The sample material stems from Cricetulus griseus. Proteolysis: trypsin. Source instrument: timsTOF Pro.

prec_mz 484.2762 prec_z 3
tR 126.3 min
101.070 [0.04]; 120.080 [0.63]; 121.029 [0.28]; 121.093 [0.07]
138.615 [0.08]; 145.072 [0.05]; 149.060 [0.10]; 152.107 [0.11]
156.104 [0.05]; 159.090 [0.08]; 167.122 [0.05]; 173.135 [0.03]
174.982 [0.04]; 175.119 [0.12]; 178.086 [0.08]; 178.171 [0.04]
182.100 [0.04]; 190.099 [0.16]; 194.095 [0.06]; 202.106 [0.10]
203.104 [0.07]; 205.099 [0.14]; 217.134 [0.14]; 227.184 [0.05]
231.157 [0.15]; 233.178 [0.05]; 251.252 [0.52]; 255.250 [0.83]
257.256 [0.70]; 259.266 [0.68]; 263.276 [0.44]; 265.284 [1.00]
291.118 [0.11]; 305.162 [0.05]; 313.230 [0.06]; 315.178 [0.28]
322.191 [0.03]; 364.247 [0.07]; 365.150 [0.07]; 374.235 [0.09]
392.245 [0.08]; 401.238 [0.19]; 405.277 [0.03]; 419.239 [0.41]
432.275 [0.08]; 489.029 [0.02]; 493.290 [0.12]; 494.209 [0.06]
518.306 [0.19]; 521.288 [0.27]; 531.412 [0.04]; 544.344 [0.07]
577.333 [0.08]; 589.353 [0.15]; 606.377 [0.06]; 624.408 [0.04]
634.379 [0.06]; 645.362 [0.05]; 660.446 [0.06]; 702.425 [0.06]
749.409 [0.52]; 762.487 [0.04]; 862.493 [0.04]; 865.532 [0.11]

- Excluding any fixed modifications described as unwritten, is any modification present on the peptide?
  Yes. To report: a TMTpro tag on the N-terminus.

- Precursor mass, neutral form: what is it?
  1449.807 Da, where the mass equals 3 times (m/z − 1.00728).

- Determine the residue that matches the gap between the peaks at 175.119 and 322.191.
  The spacing of 147.072 matches phenylalanine (F), whose residue mass is 147.068.

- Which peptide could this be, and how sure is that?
  [TMTpro]-SELDLAVPFR
Assignment confidence: high, 99%

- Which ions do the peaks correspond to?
  F immonium: 120.080
b4: 749.409
y3: 419.239
b2: 521.288
y4: 518.306
y5: 589.353
y1: 175.119
a2: 493.290
b1: 392.245
a1: 364.247
a3: 606.377
y6: 702.425
b3: 634.379
y2-NH3: 305.162
b5: 862.493
y2: 322.191

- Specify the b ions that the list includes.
  b1, b2, b3, b4 and b5.

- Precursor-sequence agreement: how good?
  Expected m/z 484.2790; deviation -5.8 ppm.